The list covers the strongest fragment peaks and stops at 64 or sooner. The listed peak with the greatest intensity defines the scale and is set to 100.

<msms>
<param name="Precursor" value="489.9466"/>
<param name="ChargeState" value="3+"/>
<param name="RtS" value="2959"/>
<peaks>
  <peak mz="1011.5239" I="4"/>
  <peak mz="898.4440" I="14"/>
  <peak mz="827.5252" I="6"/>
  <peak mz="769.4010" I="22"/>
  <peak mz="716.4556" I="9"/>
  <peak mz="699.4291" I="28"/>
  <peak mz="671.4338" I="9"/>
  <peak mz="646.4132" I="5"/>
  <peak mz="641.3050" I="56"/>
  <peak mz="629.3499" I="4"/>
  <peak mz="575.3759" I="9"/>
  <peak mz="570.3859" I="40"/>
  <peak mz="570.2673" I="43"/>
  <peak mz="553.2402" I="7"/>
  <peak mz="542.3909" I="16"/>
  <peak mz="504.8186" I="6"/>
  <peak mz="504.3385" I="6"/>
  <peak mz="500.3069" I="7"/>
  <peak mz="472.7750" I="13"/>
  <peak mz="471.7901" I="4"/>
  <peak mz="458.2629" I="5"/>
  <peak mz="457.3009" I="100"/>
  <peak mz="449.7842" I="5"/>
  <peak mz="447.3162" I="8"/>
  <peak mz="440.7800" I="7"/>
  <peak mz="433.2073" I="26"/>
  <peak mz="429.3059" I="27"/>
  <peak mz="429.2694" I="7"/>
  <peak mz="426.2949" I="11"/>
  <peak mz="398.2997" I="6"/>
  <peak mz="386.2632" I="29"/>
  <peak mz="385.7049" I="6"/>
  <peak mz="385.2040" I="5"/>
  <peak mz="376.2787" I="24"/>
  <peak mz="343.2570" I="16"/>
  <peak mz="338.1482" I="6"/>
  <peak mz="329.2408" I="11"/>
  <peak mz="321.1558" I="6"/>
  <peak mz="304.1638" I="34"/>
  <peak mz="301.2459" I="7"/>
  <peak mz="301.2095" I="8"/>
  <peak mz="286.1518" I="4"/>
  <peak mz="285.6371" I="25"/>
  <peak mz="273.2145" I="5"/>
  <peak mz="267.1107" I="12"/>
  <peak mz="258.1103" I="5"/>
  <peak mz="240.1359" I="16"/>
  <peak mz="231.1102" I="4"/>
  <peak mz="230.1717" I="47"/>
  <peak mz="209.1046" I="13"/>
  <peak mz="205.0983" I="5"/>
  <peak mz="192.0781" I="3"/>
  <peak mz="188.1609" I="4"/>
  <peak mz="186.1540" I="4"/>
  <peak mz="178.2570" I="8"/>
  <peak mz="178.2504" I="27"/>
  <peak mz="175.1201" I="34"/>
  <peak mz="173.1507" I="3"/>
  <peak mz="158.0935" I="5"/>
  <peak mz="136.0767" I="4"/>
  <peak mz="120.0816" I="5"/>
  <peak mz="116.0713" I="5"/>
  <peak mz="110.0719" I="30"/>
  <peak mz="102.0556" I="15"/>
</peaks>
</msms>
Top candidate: VGAIEK[TMT6plex]AHEER (prob. 0.98)
PTMs: a TMT 6/10/11-plex tag on K6
Protein match: Rubrerythrin (Dhaf_2235, B8FSQ7)
Taxon: Desulfitobacterium hafniense
Peak identities: immonium E at 102.0556, immonium H at 110.0719, y1-NH3 at 158.0935, y1 at 175.1201, whole tag at 230.1717, y4^2 at 285.6371, y2-H2O at 286.1518, y2 at 304.1638, y5^2 at 321.1558, int. AHE at 338.1482, y3 at 433.2073, b7-H2O^2 at 440.7800, b7^2 at 449.7842, y4-NH3 at 553.2402, y4 at 570.2673, y5 at 641.3050, int. AIEK[TMT6plex] at 671.4338, b6 at 827.5252

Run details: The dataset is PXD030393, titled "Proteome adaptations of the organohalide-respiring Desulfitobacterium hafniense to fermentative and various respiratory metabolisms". In terms of species, the sample is from Desulfitobacterium hafniense DCB-2. Recorded for this sample: strain: DCB-2; material: cells; extract: OFF-Gel peptide fraction; fraction: 05. The proteins underwent trypsin digestion. The measurements used Orbitrap Fusion Lumos as the mass spectrometer and HCD for fragmentation.